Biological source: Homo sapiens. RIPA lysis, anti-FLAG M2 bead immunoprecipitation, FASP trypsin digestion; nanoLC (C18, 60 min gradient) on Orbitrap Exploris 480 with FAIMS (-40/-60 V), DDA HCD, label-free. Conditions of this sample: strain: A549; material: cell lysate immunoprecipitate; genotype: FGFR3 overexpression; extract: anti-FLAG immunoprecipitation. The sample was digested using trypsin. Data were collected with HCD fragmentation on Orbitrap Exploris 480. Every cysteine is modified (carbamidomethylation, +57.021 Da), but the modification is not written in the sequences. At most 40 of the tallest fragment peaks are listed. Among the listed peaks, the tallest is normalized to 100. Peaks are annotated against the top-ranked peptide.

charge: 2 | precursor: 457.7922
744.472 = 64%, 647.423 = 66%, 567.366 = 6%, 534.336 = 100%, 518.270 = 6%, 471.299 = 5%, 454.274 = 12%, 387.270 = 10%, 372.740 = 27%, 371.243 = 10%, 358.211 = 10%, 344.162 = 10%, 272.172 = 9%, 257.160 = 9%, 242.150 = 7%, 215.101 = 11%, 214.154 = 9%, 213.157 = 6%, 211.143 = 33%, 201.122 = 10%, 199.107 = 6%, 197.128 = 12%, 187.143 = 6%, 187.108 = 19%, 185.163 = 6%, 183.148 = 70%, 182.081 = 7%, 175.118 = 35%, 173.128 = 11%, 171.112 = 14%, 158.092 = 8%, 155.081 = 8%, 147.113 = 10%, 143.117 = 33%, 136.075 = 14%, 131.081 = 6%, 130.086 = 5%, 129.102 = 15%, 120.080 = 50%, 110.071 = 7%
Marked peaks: 175.12 y1, 387.27 y3, 534.34 y4, 647.42 y5, 744.47 y6, 372.74 y6++, 171.11 b2, 158.09 y1-NH3, 257.16 y2-NH3, 143.12 a2, 183.15 internal-PL-CO, 185.16 internal-LV-CO, 211.14 internal-PL, 213.16 internal-LV, 358.21 internal-PLF, 120.08 Imm-F
Call: VAPLFLVR
Est. probability: 0.99
PTMs: none
Molecular formula: C45H75N11O9
Calculated monoisotopic mass: 913.5749 Da
Intensity explained: 71%
Species: Homo sapiens
Observed mass: 913.570 Da
Residues whose order the peaks leave open: V1-A2, L6-V7